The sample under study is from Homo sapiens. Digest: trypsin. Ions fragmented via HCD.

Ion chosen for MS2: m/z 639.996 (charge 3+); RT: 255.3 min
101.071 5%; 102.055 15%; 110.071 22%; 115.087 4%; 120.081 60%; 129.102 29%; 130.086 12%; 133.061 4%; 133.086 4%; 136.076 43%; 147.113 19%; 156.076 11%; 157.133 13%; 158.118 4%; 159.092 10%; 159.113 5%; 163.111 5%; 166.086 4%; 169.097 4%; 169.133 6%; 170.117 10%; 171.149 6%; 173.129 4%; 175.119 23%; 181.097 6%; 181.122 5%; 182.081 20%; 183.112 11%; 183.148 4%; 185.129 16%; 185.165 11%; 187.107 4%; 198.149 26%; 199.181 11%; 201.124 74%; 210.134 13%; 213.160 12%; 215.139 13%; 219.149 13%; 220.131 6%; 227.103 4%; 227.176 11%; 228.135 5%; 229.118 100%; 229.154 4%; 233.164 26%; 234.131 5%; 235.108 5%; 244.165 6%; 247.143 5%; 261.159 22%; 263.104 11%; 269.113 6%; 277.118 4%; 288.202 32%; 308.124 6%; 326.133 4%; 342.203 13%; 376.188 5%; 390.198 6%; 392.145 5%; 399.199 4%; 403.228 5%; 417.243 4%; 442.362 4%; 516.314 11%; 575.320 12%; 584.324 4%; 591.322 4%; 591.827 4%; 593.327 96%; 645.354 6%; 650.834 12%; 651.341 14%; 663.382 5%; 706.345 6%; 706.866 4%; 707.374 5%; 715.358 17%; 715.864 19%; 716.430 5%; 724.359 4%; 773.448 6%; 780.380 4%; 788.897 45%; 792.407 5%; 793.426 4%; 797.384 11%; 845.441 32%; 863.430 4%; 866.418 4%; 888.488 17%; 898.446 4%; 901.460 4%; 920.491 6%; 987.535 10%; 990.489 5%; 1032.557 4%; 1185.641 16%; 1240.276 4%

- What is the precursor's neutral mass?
  A neutral mass of 1916.966 Da follows from (m/z − 1.00728) × 3.

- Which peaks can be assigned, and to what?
  - 175.119: y1
- 288.202: y2
- 417.243: y3
- 516.314: y4
- 645.354: y5
- 773.448: y6
- 888.488: y7
- 987.535: y8
- 1185.641: y10
- 593.327: y10(2+)
- 650.834: y11(2+)
- 715.358: y12(2+)
- 788.897: y13(2+)
- 845.441: y14(2+)
- 229.118: b2
- 342.203: b3
- 584.324: y10-H2O(2+)
- 706.345: y12-H2O(2+)
- 780.380: y13-NH3(2+)
- 901.460: y15-NH3(2+)
- 863.430: b15-H2O(2+)
- 201.124: a2
- 233.164: internal LF-CO
- 261.159: internal LF
- 277.118: internal FE
- 390.198: internal Q[Deamidated]LF
- 392.145: internal FED
- 102.055: E immonium
- 120.081: F immonium
- 651.341: y11(2+) M+1
- 715.864: y12(2+) M+1

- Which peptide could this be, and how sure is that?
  {"VQ[Deamidated]LFEDPTVDKEVEIR": "99%"}